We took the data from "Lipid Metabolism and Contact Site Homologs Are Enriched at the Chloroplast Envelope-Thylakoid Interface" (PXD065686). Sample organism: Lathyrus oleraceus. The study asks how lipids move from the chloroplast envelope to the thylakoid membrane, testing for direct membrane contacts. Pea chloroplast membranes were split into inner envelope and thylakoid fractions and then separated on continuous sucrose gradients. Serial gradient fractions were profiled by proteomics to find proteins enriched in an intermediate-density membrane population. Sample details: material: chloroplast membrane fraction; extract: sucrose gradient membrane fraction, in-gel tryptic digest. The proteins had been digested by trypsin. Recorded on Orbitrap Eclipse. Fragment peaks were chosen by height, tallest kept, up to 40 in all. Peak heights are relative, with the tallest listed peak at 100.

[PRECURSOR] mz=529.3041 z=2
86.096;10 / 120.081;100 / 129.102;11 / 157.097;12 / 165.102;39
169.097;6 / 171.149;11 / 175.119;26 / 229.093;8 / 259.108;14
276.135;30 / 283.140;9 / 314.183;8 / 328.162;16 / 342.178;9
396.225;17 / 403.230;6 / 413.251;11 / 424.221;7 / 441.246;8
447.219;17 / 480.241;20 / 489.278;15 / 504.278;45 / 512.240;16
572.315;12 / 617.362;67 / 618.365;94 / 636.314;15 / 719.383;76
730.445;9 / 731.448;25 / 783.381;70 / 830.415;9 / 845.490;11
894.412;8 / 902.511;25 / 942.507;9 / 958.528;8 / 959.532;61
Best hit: VGGNIITVER, probability 99%
Mods: none; Formula: C45H80N14O15; Calculated mass: 1056.5928 Da; Error: +0.8 ppm; Taxon: Pisum sativum
Fragment annotation:
175.119: y1
403.230: y3
504.278: y4
617.362: y5
730.445: y6
958.528: y9
157.097: b2
328.162: b4
441.246: b5
424.221: b5-NH3
129.102: a2
413.251: a5
229.093: internal GGN
342.178: internal GGNI
86.096: immonium L/I